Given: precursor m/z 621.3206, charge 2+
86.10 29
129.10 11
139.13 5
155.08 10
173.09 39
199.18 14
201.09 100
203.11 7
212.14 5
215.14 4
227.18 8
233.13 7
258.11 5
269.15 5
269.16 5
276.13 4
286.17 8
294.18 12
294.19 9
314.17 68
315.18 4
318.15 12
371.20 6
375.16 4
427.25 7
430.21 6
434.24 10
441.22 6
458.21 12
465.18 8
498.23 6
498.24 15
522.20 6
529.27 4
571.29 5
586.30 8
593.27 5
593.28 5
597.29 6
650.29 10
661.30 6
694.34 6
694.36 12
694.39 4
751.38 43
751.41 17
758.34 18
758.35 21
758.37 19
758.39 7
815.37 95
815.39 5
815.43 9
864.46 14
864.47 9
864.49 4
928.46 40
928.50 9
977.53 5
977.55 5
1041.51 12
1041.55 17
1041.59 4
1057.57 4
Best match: AELLGPYGM[+15.9949]KF, 0.99
Modified residues: oxidation on M9
Molecular formula: C58H88N12O16S
Precursor mass error: +8.4 ppm
Matched intensity: 67%
Protein: Nck-associated protein 1-like (NCKAP1L, P55160)
Location: 841-851
Neutral mass: 1240.627 Da
Interpreted peaks:
86.10 L/I immonium
155.08 internal GP
173.09 a2
199.18 internal LL-CO
201.09 b2
227.18 internal LL
286.17 a3
294.18 y2
314.17 b3
427.25 b4
434.24 y4-CH4SO
441.22 y3
465.18 internal PYGM[+15.9949]
498.24 y4
593.28 internal PYGM[+15.9949]K
661.30 y5
694.36 y6-CH4SO
751.38 y7-CH4SO
758.35 y6
815.37 y7
864.46 y8-CH4SO
928.46 y8
977.55 y9-CH4SO
1041.55 y9

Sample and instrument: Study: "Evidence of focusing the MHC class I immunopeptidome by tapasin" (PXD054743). Organism: Homo sapiens. The study asks whether the peptide-editing chaperone tapasin focuses the MHC class I peptide repertoire toward high-affinity ligands. MHC class I peptides were eluted from 721.220 cells engineered to express tapasin and one of three closely related allomorphs: HLA-B*44:02 (tapasin dependent), HLA-B*44:05 (tapasin independent) or HLA-B*44:05 W147A (tapasin dependent). The peptides of each line were fractionated into pools and analysed by mass spectrometry. The sample: strain: LCL 721.220; material: B-lymphoblast cell line; genotype: HLA-B*44:05 W147A mutant with tapasin; extract: MHC class I immunoaffinity purified peptides, acid eluted; fraction: 1. No protease digestion was performed before the peptides were measured. Instrument of acquisition: TripleTOF 5600.